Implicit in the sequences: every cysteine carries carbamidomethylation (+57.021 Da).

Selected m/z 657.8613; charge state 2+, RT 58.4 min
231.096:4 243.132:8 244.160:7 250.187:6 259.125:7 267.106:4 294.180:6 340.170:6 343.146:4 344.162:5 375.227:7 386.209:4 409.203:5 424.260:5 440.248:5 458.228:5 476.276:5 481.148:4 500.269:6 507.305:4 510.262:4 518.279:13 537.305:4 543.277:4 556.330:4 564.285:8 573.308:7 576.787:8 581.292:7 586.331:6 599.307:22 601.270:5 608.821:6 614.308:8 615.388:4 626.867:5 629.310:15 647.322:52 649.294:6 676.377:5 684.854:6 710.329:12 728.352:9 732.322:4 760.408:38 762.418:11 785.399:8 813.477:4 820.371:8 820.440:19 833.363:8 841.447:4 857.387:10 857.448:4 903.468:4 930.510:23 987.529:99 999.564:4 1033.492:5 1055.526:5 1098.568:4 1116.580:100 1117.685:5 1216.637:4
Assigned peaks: y4 (518.279), y5 (647.322), y6 (760.408), y8 (930.510), y9 (987.529), y10 (1116.580), b10 (1055.526), y4-H2O (500.269), y5-H2O (629.310), y10-H2O (1098.568), b6-H2O (537.305), LE internal (243.132)
What it could be:
* VVEGGLLEEELK	0.99
Modified residues: none; Elemental formula: C58H99N13O21; Monoisotopic mass: 1313.7078 Da; Mass error: +0.2 ppm; Backbone bonds with an ion: 7 of 11; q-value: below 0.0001; Neutral mass: 1313.708 Da

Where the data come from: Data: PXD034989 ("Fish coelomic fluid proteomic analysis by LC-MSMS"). The digesting enzyme was trypsin. The instrument was timsTOF Pro.